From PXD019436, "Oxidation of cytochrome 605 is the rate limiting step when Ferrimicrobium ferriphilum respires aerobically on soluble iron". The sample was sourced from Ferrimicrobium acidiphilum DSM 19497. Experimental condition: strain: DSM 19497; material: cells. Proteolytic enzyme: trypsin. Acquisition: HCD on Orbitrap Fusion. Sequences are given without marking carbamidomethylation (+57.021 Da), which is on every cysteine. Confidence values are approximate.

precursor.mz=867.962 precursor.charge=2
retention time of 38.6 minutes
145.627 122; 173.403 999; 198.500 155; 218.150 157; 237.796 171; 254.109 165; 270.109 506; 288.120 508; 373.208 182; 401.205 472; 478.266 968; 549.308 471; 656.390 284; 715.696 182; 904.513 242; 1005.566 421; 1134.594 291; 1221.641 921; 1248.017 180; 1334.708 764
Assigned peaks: 218.150 y2; 270.109 b3-18; 288.120 b3; 373.208 a4; 401.205 b4; 478.266 y4; 549.308 y5; 904.513 y8; 1005.566 y9; 1134.594 y10; 1221.641 y11; 1334.708 y12
Peptide call: ASEILSETLELAPYAK (confident, 99%)
Modified residues: none
Formula: C78H127N17O27
Calculated mass: 1733.9087 Da
Share of listed intensity explained: 72%
Cleavages seen: 9 of 15
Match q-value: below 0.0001
Measured neutral mass: 1733.909 Da
Stretches of unproven order: A1-E3, L9-L11, P13-Y14, A15-K16